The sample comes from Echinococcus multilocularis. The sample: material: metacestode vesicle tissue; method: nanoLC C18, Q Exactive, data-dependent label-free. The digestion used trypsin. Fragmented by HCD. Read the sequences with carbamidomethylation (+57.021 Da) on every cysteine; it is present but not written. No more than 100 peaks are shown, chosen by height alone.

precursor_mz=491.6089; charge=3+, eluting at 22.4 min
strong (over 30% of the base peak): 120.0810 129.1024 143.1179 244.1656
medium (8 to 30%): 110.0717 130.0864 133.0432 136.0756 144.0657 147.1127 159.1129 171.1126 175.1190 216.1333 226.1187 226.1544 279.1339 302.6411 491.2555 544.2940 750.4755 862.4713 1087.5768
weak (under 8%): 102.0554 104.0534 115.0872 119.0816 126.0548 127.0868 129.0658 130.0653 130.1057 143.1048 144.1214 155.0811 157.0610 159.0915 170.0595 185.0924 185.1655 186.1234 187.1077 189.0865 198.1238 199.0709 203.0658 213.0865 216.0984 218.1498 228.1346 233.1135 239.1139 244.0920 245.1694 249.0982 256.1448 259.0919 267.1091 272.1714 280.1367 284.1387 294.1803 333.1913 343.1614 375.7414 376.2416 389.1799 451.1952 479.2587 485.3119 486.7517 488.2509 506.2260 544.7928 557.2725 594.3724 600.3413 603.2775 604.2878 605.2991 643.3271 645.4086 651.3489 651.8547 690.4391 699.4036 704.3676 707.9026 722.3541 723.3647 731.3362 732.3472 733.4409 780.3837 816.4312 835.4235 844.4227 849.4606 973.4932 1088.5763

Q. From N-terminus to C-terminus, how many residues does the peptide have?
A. A total of 13 residues.

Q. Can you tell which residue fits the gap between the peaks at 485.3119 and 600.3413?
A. The separation is 115.0294, consistent with aspartate (D) at residue mass 115.0269.

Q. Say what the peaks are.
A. 129.1024 -> y1-H2O, 130.0864 -> y1-NH3, 130.1057 -> y1-H2O isotope, 136.0756 -> imm(Y), 143.1179 -> a2, 144.1214 -> a2 isotope, 147.1127 -> y1, 171.1126 -> b2, 226.1544 -> y2-H2O, 244.1656 -> y2, 245.1694 -> y2 isotope, 343.1614 -> int(VDQ), 389.1799 -> int(PQY), 485.3119 -> y4, 488.2509 -> int(PQYV), 506.2260 -> int(QYVD), 544.2940 -> y9++, 544.7928 -> y9++ isotope, 600.3413 -> y5, 603.2775 -> int(PQYVD), 699.4036 -> y6, 731.3362 -> int(PQYVDQ), 862.4713 -> y7, 973.4932 -> y8-NH3, 1087.5768 -> y9, 1088.5763 -> y9 isotope

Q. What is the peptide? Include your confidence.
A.
1) AVSKPQYVDQIPK | firm

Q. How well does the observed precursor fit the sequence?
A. By calculation the m/z is 491.6084, which means an error of +0.9 ppm.